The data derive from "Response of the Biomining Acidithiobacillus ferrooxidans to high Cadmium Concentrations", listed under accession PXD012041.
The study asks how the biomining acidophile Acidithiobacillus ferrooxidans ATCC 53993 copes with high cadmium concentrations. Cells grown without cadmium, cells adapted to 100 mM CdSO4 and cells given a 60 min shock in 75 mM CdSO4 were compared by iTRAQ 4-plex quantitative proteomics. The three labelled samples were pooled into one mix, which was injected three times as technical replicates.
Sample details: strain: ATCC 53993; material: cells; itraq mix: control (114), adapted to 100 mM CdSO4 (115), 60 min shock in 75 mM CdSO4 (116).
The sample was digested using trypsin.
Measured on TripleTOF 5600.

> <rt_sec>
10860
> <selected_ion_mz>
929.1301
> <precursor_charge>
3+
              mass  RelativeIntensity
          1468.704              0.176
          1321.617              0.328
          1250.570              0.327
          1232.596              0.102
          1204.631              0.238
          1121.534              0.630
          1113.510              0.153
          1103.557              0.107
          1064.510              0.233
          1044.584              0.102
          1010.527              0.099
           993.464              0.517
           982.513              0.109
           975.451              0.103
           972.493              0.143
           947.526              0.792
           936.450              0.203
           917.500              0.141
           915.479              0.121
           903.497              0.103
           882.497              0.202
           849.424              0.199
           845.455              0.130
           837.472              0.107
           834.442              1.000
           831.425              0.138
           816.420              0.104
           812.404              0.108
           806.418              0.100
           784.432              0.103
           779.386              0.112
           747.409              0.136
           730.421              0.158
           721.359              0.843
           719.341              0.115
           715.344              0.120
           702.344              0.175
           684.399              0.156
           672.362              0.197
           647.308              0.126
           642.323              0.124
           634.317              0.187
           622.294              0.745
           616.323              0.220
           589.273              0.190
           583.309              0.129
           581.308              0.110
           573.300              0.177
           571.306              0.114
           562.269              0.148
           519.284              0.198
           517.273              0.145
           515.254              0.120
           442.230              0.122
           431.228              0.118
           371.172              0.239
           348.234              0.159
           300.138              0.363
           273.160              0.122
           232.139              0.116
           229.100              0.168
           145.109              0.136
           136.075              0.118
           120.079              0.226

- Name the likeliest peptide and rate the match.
  * (itraq4)-QYADVILPMAAFAEGAGSFINNEGR - very strong

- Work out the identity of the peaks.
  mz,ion
834.442,b(6)
721.359,b(5)
947.526,b(7)
622.294,b(4)
1121.534,y(11)
993.464,y(9)
300.138,internal PMA
1321.617,y(13)
1250.570,y(12)
371.172,internal PMAA
1064.510,y(10)
120.079,immonium F
936.450,y(8)
849.424,y(7)
589.273,y(5)
1468.704,y(14)
702.344,y(6)
229.100,internal PM
831.425,y(7)-H2O
145.109,tag ion
136.075,immonium Y
232.139,y(2)
975.451,y(9)-H2O
1044.584,b(8)

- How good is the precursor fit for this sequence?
  The calculated m/z comes out at 929.1294, for an error of +0.8 ppm.

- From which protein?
  NADH-quinone oxidoreductase (DN052_09460, A0A2W1KE82), residues 579 to 603.

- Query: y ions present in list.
  y2, y5, y6, y7, y8, y9, y10, y11, y12, y13 and y14.